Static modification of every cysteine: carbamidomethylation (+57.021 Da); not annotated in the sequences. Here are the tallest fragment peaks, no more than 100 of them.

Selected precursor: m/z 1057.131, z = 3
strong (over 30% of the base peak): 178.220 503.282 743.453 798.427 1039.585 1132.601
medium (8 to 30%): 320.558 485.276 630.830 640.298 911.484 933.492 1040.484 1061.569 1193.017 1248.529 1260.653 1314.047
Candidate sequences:
1. GTGSGGQLQDLDCSSSDDEGAAQNSTKPSATK | possible, 60%
Observed mass: 3168.371 Da
Annotation: 503.282 [y5], 933.492 [y9], 1061.569 [y10], 1132.601 [y11], 1260.653 [y13], 630.830 [y13 2+], 485.276 [y5-H2O], 640.298 [b8-H2O]

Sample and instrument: Sample organism: Homo sapiens. The protease here was trypsin. The mass spectrometer used for acquisition was Orbitrap Fusion Lumos.